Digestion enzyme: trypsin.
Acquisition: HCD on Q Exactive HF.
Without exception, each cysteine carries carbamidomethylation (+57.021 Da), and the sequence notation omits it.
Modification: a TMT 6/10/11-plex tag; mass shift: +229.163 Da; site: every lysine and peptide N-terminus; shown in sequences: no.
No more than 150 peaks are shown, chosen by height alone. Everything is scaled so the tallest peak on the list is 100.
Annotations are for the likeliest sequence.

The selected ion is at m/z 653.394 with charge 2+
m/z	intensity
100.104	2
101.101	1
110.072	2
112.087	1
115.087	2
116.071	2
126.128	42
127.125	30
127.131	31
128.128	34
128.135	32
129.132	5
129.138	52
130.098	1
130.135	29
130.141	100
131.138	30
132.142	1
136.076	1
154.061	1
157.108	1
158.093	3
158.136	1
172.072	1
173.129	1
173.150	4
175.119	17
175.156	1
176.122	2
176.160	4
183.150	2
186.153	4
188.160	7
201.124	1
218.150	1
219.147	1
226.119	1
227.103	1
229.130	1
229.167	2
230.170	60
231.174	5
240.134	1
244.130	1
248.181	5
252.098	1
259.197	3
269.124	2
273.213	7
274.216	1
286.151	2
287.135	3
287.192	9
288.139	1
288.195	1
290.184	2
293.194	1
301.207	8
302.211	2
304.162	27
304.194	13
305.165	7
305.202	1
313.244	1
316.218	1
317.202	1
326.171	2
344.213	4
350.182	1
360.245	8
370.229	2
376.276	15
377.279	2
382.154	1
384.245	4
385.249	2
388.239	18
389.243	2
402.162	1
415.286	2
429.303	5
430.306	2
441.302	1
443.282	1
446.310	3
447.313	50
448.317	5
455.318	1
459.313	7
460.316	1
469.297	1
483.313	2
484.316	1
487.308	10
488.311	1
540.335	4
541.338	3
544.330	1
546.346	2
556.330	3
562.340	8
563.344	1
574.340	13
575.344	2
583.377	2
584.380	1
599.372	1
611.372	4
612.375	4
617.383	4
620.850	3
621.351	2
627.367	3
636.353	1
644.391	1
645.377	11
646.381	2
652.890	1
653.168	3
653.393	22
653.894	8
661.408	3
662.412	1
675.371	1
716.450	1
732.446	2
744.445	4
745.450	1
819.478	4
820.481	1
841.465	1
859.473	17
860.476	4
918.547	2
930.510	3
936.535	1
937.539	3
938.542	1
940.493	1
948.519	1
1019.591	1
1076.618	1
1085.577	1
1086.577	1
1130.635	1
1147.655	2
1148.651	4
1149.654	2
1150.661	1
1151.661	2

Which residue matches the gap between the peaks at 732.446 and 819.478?
It works out to 87.032, which fits serine (S) (residue mass 87.032).

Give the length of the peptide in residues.
Residues: 9.

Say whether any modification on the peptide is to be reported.
No, none to report.

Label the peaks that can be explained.
376.276 → y(1) +K
447.313 → y(2) +A
562.340 → y(3) +D
661.408 → y(4) +V
732.446 → y(5) +A
819.478 → y(6) +S
918.547 → y(7) +V
1019.591 → y(8) +T
287.192 → b(1) +G
388.239 → b(2) +T
487.308 → b(3) +V
574.340 → b(4) +S
645.377 → b(5) +A
744.445 → b(6) +V
859.473 → b(7) +D
930.510 → b(8) +A
429.303 → y(2)-H2O
544.330 → y(3)-H2O
370.229 → b(2)-H2O
469.297 → b(3)-H2O
556.330 → b(4)-H2O
627.367 → b(5)-H2O
841.465 → b(7)-H2O
259.197 → a(1)
360.245 → a(2)
459.313 → a(3)
546.346 → a(4)
617.383 → a(5)
716.450 → a(6)
644.391 → prec-H2O++
653.393 → prec++
173.129 → int(TV-CO)
201.124 → int(TV)
230.170 → cleaved tag
126.128 → reporter ion
127.125 → reporter ion
127.131 → reporter ion
128.128 → reporter ion
128.135 → reporter ion
129.132 → reporter ion
129.138 → reporter ion
130.135 → reporter ion
130.141 → reporter ion
131.138 → reporter ion
132.142 → reporter ion isotope
231.174 → cleaved tag isotope
288.195 → b(1) isotope
377.279 → y(1) isotope
389.243 → b(2) isotope
430.306 → y(2)-H2O isotope
448.317 → y(2) isotope
460.316 → a(3) isotope
488.311 → b(3) isotope
563.344 → y(3) isotope
575.344 → b(4) isotope
646.381 → b(5) isotope
653.894 → prec++ isotope
662.412 → y(4) isotope
745.450 → b(6) isotope
820.481 → y(6) isotope
860.476 → b(7) isotope

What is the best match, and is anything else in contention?
GTVSAVDAK
Reliability: 0.99